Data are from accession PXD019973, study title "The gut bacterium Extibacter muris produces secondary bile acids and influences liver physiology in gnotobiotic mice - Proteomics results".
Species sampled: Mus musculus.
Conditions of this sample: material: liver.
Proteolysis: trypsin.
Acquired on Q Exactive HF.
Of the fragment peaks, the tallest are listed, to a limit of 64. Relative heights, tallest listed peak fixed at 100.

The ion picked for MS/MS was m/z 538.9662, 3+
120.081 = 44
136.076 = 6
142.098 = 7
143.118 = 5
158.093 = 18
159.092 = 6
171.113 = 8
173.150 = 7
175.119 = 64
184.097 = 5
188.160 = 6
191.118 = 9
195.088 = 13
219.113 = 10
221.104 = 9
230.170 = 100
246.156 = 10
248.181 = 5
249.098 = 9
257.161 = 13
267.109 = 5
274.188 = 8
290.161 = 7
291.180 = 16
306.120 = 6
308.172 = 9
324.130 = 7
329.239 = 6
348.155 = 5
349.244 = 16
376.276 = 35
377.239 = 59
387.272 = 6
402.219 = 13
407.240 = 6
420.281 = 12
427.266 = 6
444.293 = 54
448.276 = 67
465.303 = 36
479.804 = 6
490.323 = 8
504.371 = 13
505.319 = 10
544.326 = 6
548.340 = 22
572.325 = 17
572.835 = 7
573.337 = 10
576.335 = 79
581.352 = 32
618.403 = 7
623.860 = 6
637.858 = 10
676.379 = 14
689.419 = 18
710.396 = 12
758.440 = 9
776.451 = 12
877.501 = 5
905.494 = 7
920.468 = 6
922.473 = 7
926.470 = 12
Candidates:
1) [+229.1629]-FAQLSEEHGIVR, probability 99%
Modified residues: a TMT 6/10/11-plex tag on the N-terminus
Elemental formula: C69[13C]4H116N19[15N]O21
Precursor error: +2.4 ppm
Matched intensity: 71%
Cleavages seen: 11 of 11
Protein match: Major urinary protein 20 (Mup20, Q5FW60)
Location: 153-164
Neutral mass: 1613.877 Da
Assigned peaks: 175.119: y1, 274.188: y2, 387.272: y3, 444.293: y4, 581.352: y5, 291.180: y5^2+, 710.396: y6, 926.470: y8, 377.239: b1, 448.276: b2, 576.335: b3, 689.419: b4, 776.451: b5, 905.494: b6, 158.093: y1-NH3, 257.161: y2-NH3, 427.266: y4-NH3, 758.440: b5-H2O, 349.244: a1, 420.281: a2, 548.340: a3, 877.501: a6, 143.118: internal-GI-CO, 171.113: internal-GI, 195.088: internal-HG, 249.098: internal-EH-H2O, 267.109: internal-EH, 306.120: internal-EHG-H2O, 308.172: internal-HGI, 324.130: internal-EHG, 407.240: internal-HGIV, 120.081: immonium F, 230.170: intact tag